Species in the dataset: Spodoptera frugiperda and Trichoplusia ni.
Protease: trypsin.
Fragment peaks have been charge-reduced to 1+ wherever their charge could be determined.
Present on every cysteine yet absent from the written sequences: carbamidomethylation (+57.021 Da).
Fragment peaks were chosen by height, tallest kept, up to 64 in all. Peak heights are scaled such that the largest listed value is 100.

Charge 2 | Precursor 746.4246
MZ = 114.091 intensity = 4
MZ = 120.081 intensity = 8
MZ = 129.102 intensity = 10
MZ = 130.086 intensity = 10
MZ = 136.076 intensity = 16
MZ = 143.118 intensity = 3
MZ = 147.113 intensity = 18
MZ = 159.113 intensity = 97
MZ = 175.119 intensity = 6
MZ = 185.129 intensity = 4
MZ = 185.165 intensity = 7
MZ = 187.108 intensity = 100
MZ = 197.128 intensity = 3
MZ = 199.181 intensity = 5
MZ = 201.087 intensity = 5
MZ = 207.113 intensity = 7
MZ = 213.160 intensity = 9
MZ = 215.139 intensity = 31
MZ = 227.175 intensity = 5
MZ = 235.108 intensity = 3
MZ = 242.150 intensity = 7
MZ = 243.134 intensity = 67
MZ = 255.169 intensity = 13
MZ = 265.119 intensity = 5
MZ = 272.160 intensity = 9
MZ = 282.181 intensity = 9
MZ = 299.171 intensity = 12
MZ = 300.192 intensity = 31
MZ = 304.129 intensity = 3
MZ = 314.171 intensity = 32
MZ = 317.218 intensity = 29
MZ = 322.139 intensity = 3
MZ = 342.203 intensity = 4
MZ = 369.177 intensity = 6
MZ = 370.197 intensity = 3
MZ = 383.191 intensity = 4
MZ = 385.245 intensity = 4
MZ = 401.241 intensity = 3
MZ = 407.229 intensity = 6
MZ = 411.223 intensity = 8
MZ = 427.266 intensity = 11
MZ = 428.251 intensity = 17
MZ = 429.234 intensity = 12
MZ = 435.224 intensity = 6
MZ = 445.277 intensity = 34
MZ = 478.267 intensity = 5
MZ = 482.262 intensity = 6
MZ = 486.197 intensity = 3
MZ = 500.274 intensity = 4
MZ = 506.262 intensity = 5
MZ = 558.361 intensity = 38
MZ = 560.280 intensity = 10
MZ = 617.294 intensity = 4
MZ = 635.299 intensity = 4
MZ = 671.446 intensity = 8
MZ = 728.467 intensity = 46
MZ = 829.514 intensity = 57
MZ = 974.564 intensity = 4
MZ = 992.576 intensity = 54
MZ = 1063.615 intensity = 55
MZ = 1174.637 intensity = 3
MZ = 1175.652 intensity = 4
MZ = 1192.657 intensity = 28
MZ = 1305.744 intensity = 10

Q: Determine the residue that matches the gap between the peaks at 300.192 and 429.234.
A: The separation is 129.042, consistent with glutamate (E) at residue mass 129.043.

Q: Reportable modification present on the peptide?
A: None.

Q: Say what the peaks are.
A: y1 +K (147.113) | y3 +GL (317.218) | y4 +Q (445.277) | y5 +I (558.361) | y6 +I (671.446) | y7 +G (728.467) | y8 +T (829.514) | y9 +Y (992.576) | y10 +A (1063.615) | y11 +E (1192.657) | y12 +L (1305.744) | b2 +SV (187.108) | b3 +L (300.192) | b4 +E (429.234) | b5 +A (500.274) | y1-18 (129.102) | y1-17 (130.086) | y4-18 (427.266) | y4-17 (428.251) | y9-18 (974.564) | y11-18 (1174.637) | b3-18 (282.181) | b4-18 (411.223) | b5-18 (482.262) | a2 (159.113) | a4 (401.241) | internal-VL-28 (185.165) | internal-II-28 (199.181) | internal-EA (201.087) | internal-AY-28 (207.113) | internal-VL (213.160) | internal-LE-28 (215.139) | internal-II (227.175) | internal-AY (235.108) | internal-IQ (242.150) | internal-LE (243.134) | internal-YT (265.119) | internal-TGI (272.160) | internal-IQG (299.171) | internal-YTG-18 (304.129) | internal-LEA (314.171) | internal-YTG (322.139) | internal-VLE (342.203) | internal-TGII (385.245) | internal-YTGI (435.224) | imm. Y (136.076)

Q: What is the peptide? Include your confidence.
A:
#1 SVLEAYTGIIQGLK | firm, 99%

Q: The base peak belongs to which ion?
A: The peak at m/z 187.108 is the ion b2, which here means the first 2 residues (SV), charge 1+.